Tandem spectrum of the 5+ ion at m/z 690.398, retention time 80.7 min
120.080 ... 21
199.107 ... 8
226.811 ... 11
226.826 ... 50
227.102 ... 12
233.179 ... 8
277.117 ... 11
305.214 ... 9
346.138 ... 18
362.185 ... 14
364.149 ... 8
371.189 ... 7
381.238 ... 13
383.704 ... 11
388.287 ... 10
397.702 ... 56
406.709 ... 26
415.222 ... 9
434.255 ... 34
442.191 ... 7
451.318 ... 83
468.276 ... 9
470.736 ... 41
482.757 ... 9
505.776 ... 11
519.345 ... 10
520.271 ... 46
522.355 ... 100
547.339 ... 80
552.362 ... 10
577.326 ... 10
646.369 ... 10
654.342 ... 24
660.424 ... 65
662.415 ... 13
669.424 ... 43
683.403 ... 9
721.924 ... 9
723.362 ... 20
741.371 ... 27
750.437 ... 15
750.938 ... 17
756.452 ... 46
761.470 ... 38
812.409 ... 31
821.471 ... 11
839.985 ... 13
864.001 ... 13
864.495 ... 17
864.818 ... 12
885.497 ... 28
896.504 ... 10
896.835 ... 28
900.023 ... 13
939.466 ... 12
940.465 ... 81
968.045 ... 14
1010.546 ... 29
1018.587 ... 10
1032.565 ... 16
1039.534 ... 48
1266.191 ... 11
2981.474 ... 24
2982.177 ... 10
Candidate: [TMTpro]-EILTPETNVLVHANLGK[TMTpro]PEDFAK[TMTpro] - 0.99
Modified residues: a TMTpro tag on the N-terminus, a TMTpro tag on K17 and a TMTpro tag on K23
Monoisotopic mass: 3446.9595 Da
Cleavages seen: 12 of 22
Protein: Serine protease, subtilase family (Bd2269, Q6MKV8)
Species: Bdellovibrio bacteriovorus
Interpreted peaks:
  120.080 imm(F)
  305.214 whole tag
  434.255 b1
  442.191 internal PETN
  451.318 y1
  505.776 y6²⁺
  519.345 a2
  522.355 y2
  547.339 b2
  660.424 b3
  669.424 y3
  721.924 y7²⁺
  750.437 y8²⁺
  750.938 y8²⁺ 13C
  761.470 b4
  864.001 y10²⁺
  864.495 y10²⁺ 13C
  896.504 y19³⁺
  896.835 y19³⁺ 13C
  968.045 y12²⁺
  1010.546 y6
Apparently also in the isolation window: [TMTpro]-YADSAQVFESFAK[TMTpro]/3 at m/z 691.04, with b3 654.342, b4 741.371, y4 756.452, b5 812.409, y5 885.497, b6 940.465, y6 1032.565, b7 1039.534

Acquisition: Sample: Bdellovibrio bacteriovorus HD100. Experimental condition: strain: HD100 and K-12 MG1655; material: cell pellet; genotype: wild type; medium: Ca/HEPES buffer. Protein digestion was performed with trypsin. Measurements were performed with Orbitrap Fusion Lumos as the instrument.